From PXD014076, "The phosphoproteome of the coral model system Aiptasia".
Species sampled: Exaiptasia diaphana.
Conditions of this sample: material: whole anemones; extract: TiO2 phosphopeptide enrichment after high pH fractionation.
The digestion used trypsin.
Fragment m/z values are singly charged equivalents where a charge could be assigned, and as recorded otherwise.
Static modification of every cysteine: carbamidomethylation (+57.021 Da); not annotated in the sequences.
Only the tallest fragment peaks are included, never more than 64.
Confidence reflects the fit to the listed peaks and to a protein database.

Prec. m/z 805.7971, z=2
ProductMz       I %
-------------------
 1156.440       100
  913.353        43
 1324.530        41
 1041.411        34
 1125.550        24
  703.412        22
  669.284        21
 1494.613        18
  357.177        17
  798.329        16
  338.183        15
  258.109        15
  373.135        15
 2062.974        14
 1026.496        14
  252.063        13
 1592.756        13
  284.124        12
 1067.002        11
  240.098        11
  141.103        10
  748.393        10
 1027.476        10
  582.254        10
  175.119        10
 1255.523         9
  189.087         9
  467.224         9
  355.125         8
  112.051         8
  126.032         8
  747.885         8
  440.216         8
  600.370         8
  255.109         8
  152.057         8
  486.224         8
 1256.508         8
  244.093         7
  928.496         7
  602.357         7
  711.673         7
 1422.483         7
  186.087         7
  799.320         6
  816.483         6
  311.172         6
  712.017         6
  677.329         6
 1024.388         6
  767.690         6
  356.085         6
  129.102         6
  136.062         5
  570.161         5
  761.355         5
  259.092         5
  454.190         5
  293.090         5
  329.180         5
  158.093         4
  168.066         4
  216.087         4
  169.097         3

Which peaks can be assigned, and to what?
158.09	y1-NH3
175.12	y1
189.09	b2
244.09	int. DQ
258.11	b3-H3PO4
338.18	y2
355.13	int. QDE-H2O
356.09	b3
357.18	b4-H3PO4
373.14	int. QDE
467.22	y3
582.25	y4
669.28	y5
798.33	y6
913.35	y7
1024.39	y8-NH3
1041.41	y8
1156.44	y9
1324.53	y11-H3PO4

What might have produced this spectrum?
{"STS[+79.9663]VDQDESDEYR": "highly likely"}

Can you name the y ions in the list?
y1, y2, y3, y4, y5, y6, y7, y8 and y9.

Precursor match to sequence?
The calculated m/z comes out at 805.7963, for an error of +1.0 ppm.